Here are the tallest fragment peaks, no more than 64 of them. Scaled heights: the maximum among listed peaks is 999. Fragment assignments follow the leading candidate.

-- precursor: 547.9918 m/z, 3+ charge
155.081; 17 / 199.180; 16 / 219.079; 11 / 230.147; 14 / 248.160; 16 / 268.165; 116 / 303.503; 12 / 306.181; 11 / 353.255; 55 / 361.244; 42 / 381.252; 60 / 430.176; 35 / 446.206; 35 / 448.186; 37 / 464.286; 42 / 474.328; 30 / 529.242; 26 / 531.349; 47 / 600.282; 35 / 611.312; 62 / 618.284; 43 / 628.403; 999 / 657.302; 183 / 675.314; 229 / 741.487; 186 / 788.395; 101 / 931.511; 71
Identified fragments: 248.160 (y2 +TK), 361.244 (y3 +L), 474.328 (y4 +L), 531.349 (y5 +G), 628.403 (y6 +P), 741.487 (y7 +I), 448.186 (b5), 618.284 (b7 +VA), 675.314 (b8 +G), 788.395 (b9 +I), 230.147 (y2-H2O), 155.081 (b2-H2O), 430.176 (b5-H2O), 529.242 (b6-H2O), 600.282 (b7-H2O), 611.312 (b8-CH4SO), 657.302 (b8-H2O), 219.079 (int(AM(+15.99))), 268.165 (int(IPG)), 381.252 (int(LIPG))
Interpretation: TAM(+15.99)AGVAGILIPGLLTK [99%]
Modifications: oxidation on M3; Calculated mass: 1640.9535 Da; Error: +0.0 ppm; Intensity explained: 90%; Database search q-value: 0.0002; From protein: Chlorophyll a-b binding protein, chloroplastic (LhcI-4, Q75VY7); Position in protein: 79-95; Organism: Chlamydomonas reinhardtii; Neutral mass: 1640.954 Da; Order not shown by the fragments: T1-G5, V6-A7, T16-K17

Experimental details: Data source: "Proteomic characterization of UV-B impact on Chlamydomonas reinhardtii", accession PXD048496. The sample comes from Chlamydomonas reinhardtii. Sample details: material: cells, membrane-enriched pellet; treatment: UV-B; time: 16 h; medium: High Salt Medium. Digestion enzyme: trypsin. MS instrument: Q Exactive HF.